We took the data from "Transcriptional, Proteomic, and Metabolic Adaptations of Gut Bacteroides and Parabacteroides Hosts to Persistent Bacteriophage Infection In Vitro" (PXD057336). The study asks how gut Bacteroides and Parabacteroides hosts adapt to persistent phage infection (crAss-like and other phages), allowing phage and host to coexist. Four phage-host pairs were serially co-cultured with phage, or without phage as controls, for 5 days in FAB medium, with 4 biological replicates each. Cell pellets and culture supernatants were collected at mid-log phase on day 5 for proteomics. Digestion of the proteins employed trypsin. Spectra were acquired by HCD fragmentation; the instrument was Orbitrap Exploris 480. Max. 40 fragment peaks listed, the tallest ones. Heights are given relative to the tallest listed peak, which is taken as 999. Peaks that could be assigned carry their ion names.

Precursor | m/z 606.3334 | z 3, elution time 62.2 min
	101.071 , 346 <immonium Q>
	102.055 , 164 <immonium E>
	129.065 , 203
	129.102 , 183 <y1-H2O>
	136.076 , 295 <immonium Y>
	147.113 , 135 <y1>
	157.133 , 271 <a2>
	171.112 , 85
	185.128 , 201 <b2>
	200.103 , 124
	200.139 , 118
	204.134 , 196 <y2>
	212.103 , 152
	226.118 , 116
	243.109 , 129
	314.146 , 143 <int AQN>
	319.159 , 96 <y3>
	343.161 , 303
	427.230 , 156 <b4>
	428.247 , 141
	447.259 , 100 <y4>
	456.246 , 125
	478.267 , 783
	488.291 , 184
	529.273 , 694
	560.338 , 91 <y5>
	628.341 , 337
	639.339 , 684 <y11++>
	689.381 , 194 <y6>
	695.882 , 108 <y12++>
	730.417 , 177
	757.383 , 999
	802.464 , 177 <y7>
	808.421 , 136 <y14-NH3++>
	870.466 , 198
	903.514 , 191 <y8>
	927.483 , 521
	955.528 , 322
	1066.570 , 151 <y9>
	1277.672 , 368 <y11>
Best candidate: IAQNLPNYTIEIKDGK
Conf.: almost certain, 99%
Other possibilities: none
PTMs: none
Elemental formula: C81H133N21O26
Precursor error: +2.9 ppm
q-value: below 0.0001
Order not shown by the fragments: I1-A2, Q3-N4, P6-N7
Likely also present: GDLGIEVPQER, 2+, precursor 606.81. Ions: 343.161 b4; 456.246 b5; 529.273 y4; 628.341 y5; 757.383 y6; 870.466 y7; 927.483 y8